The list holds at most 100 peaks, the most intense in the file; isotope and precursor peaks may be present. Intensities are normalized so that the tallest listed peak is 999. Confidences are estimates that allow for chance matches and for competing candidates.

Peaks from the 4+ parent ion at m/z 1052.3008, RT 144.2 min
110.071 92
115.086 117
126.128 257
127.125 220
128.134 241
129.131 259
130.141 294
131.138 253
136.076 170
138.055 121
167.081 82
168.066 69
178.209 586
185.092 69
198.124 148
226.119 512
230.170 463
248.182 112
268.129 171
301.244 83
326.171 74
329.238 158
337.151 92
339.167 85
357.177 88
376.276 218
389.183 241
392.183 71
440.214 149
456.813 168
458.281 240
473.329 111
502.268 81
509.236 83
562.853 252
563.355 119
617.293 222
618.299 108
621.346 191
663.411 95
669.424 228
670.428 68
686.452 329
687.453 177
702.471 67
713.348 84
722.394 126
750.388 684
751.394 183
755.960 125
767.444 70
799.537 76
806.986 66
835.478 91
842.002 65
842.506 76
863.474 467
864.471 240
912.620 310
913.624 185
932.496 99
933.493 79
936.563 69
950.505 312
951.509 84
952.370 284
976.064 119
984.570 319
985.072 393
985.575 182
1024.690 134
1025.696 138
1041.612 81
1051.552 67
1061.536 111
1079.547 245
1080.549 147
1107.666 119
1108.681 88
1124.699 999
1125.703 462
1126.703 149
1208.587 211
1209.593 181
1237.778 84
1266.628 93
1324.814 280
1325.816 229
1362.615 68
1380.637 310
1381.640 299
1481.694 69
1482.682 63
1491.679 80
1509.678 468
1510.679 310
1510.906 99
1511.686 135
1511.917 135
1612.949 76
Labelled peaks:
| m/z | ion |
|---|---|
| 1124.70 | y8 |
| 750.39 | b4 |
| 226.12 | internal PQ |
| 1509.68 | b11 |
| 863.47 | b5 |
| 230.17 | intact tag |
| 1125.70 | y8 iso1 |
| 985.07 | y17^2+ iso1 |
| 686.45 | y4 |
| 984.57 | y17^2+ |
| 950.51 | b6 |
| 1510.68 | b11 iso1 |
| 1380.64 | b10 |
| 912.62 | y6 |
| 1381.64 | b10 iso1 |
| 130.14 | tag reporter |
| 1324.81 | y10 |
| 129.13 | tag reporter |
| 126.13 | tag reporter |
| 131.14 | tag reporter |
| 562.85 | y8^2+ |
| 1079.55 | b7 |
| 128.13 | tag reporter |
| 389.18 | internal PQY |
| 458.28 | b2 |
| 864.47 | b5 iso1 |
| 1325.82 | y10 iso1 |
| 669.42 | y4-17 |
| 617.29 | internal PQYLD |
| 127.13 | tag reporter |
| 376.28 | y1 |
| 1208.59 | b8 |
| 621.35 | b3 |
| 913.62 | y6 iso1 |
| 751.39 | b4 iso1 |
| 985.58 | y17^2+ iso2 |
| 1209.59 | b8 iso1 |
| 687.45 | y4 iso1 |
| 136.08 | imm. Y |
| 456.81 | y6^2+ |
| 329.24 | b1 |
| 1126.70 | y8 iso2 |
| 198.12 | internal PQ-28 |
| 1080.55 | b7 iso1 |
| 1511.69 | b11 iso2 |
| 1511.92 | y12 iso1 |
| 722.39 | a4 |
| 755.96 | y12^2+ |
| 563.36 | y8^2+ iso1 |
| 976.06 | y17-17^2+ |
| 1107.67 | y8-17 |
| 1061.54 | b7-18 |
| 618.30 | internal PQYLD iso1 |
| 932.50 | b6-18 |
| 1510.91 | y12 |
| 835.48 | a5 |
| 357.18 | internal PSTA |
| 1237.78 | y9 |
| 951.51 | b6 iso1 |
| 301.24 | a1 |
| 167.08 | internal PS-18 |
| 502.27 | internal PQYL |
| 1491.68 | b11-18 |
| 933.49 | b6-18 iso1 |
| 799.54 | y5 |
| 842.51 | y14^2+ iso1 |
| 326.17 | internal DLP |
| 392.18 | internal YLD |
| 185.09 | internal PS |
| 1481.69 | a11 |
| 1362.62 | b10-18 |
| 670.43 | y4-17 iso1 |
| 1051.55 | a7 |
| 842.00 | y14^2+ |
Top hit: (tmt)-VEYELSEEGDEPQYLDLPSTATSVSIPDLLPGRK(tmt)
Est. probability: 99%
PTMs: a TMT 6/10/11-plex tag on the N-terminus and a TMT 6/10/11-plex tag on K34; Monoisotopic mass: 4205.1673 Da; Explained intensity: 83%; Cleavages seen: 20 of 33; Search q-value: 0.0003; Observed mass: 4205.174 Da; Order not shown by the fragments: G9-D10, P12-L17, P18-T20, A21-T22, S23-V24, P27-D28, P31-R33

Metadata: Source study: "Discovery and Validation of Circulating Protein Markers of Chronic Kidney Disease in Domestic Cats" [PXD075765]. The sample under study is from Felis catus. Automated serum protein digestion on a liquid handler; nano RP-LC (C18, 50 cm, 180 min) on Orbitrap Fusion Lumos, positive DDA with HCD; cohort 2 used Vanquish Neo and FAIMS Pro (CV -45/-60/-75 V). Enzymatic digestion was performed using trypsin. For these measurements the instrument was Orbitrap Fusion Lumos.